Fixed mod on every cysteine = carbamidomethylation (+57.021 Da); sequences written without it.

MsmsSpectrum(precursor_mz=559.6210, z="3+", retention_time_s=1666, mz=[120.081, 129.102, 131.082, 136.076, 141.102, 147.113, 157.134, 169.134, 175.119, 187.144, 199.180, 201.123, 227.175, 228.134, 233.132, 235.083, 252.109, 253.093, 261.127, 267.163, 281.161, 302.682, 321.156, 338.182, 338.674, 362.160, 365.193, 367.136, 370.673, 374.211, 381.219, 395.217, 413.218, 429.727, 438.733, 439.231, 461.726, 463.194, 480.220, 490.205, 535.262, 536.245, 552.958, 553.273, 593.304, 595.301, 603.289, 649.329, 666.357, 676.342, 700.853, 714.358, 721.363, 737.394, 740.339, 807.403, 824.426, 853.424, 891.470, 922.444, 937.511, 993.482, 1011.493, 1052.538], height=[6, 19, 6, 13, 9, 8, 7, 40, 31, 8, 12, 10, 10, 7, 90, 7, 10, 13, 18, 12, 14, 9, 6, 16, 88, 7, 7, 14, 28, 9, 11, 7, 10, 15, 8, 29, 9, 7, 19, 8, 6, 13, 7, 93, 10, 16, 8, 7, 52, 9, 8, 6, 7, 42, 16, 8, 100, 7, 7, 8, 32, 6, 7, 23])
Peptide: M[Oxidation]IINHN[Deamidated]ISALNTYR [very high, 99%]
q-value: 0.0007
From protein: Flagellin (fla, L7VMT1)
Position in protein: 1-14
Observed mass: 1675.841 Da
Marked peaks: 175.119: y1 | 338.182: y2 | 439.231: y3 | 553.273: y4 | 666.357: y5 | 737.394: y6 | 824.426: y7 | 937.511: y8 | 1052.538: y9 | 595.301: y10^2 | 261.127: b2 | 374.211: b3 | 740.339: b6 | 370.673: b6^2 | 853.424: b7 | 1011.493: b9 | 321.156: y2-17 | 535.262: y4-18 | 536.245: y4-17 | 649.329: y5-17 | 807.403: y7-17 | 676.342: b6-64 | 362.160: b6-17^2 | 922.444: b8-18 | 461.726: b8-18^2 | 993.482: b9-18 | 233.132: a2 | 199.180: internal II-28 | 201.123: internal IS | 227.175: internal II | 228.134: internal IN | 252.109: internal NH | 253.093: internal HN[Deamidated] | 365.193: internal INH | 367.136: internal NHN[Deamidated] | 480.220: internal INHN[Deamidated] | 136.076: Y immonium

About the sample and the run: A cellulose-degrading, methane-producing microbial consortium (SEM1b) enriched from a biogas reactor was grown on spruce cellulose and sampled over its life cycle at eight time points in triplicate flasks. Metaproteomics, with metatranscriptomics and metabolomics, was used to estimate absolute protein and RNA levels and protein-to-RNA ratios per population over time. Conditions of this sample: organism: SEM1b microbial consortium (Ruminiclostridium thermocellum, Coprothermobacter proteolyticus, Methanothermobacter thermautotrophicus and others); material: cells from culture; medium: spruce cellulose medium; time: 23 h. Enzyme: trypsin. Run on Q Exactive, fragmented with HCD.